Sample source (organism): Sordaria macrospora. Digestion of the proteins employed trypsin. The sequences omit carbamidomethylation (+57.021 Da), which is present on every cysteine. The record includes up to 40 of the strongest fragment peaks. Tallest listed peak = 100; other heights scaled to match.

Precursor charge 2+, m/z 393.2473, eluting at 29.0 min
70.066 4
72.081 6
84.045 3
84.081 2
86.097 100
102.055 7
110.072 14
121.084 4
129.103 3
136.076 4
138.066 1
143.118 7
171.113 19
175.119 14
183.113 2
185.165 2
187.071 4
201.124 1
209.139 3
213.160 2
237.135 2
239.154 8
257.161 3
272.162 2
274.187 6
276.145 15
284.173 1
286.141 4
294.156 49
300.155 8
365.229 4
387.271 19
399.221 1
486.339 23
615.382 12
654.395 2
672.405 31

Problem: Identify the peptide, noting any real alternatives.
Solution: LGEVLVR (confident)

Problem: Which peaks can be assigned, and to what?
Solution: 72.081 is immonium V, 84.045 is immonium E-H2O, 86.097 is immonium L/I, 102.055 is immonium E, 143.118 is a(2), 171.113 is b(2), 175.119 is y(1), 185.165 is internal VL-CO, 187.071 is internal GE, 213.160 is internal VL, 257.161 is y(2)-NH3, 272.162 is a(3), 274.187 is y(2), 286.141 is internal GEV, 300.155 is b(3), 387.271 is y(3), 399.221 is b(4), 486.339 is y(4), 615.382 is y(5), 654.395 is y(6)-H2O, 672.405 is y(6)

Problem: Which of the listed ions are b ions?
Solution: b2, b3 and b4.

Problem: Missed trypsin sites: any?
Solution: None.

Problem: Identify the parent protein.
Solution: Large ribosomal subunit protein uL4m (SMACR_07045, A0A8S9A1H0), residues 339 to 345.

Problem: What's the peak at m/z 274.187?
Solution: The peak at m/z 274.187 is the ion y(2), which here means the last 2 residues (VR), charge 1+.